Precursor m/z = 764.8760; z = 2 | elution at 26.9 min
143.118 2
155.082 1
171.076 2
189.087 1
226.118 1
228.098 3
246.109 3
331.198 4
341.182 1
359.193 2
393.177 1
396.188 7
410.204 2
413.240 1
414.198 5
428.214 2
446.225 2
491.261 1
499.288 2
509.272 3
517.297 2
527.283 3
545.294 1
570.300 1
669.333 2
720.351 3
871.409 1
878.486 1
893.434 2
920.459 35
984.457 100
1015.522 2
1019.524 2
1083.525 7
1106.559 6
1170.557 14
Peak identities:
ion	m/z
y6	570.300
y9	871.409
y10	984.457
y11	1083.525
y12	1170.557
b2	189.087
b3	246.109
b4	359.193
b5	446.225
b6	545.294
y10-CH4SO	920.459
y11-CH4SO	1019.524
y12-CH4SO	1106.559
b2-H2O	171.076
b3-H2O	228.098
b4-H2O	341.182
b5-H2O	428.214
b6-H2O	527.283
a4	331.198
a6	517.297
GP internal	155.082
ISVP[+15.9949] internal	413.240
First choice: STGISVP[+15.9949]GPM[+15.9949]GPSGPR (30%); alternatively STGISVP[+15.9949]GP[+15.9949]MGPSGPR (10%)
These differ only in where the modification sits.
Measured neutral mass: 1527.737 Da

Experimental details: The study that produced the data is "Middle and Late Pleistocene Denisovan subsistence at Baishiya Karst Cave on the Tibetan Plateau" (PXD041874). Palaeoproteomic (ZooMS and shotgun LC-MS/MS) study of the Pleistocene faunal assemblage from a cave on the Tibetan Plateau, used to identify animal taxa and a hominin rib and to study Denisovan subsistence. Modern reference bones of mammal species living in or around the Tibetan Plateau were analysed by LC-MS/MS to build a collagen peptide reference database for taxonomic identification. Bone powder (10-30 mg) extracted with ammonium bicarbonate at 65 °C and/or HCl demineralization, trypsin digestion, C18 ZipTip clean-up; EASY-nLC 1200, 77 min gradient, Orbitrap Exploris 480, data-dependent HCD MS/MS. Sample details: material: bone; setting: modern reference specimen. Proteolysis was carried out with trypsin. The measurements were made on Orbitrap Exploris 480.